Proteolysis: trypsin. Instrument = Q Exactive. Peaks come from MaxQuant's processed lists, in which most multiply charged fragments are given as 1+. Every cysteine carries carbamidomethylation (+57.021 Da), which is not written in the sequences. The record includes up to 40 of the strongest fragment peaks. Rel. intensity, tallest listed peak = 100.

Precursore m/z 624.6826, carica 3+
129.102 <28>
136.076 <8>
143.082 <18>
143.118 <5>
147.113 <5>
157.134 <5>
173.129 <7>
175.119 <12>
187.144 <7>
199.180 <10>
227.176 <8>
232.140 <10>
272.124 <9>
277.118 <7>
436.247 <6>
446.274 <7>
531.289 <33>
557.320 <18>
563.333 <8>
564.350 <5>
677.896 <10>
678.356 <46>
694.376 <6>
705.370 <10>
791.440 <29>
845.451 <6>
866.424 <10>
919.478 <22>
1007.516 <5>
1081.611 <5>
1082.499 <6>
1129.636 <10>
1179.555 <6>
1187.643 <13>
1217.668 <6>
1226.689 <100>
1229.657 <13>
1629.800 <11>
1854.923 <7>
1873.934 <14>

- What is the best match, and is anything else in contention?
  AAEFVKPPIQIFGIEGR
Confidence: 99%

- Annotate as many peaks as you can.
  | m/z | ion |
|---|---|
| 143.082 | b2 |
| 175.119 | y1 |
| 232.140 | y2 |
| 272.124 | b3 |
| 277.118 | int EF |
| 531.289 | y5 |
| 677.896 | y12 2+ |
| 678.356 | y6 |
| 791.440 | y7 |
| 1081.611 | b10 |
| 1129.636 | y10 |
| 1226.689 | y11 |

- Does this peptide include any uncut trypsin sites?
  There are none.

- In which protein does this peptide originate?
  Oligomycin sensitivity conferral protein (NEMVEDRAFT_v1g94346, A7RV43), residues 23 to 39.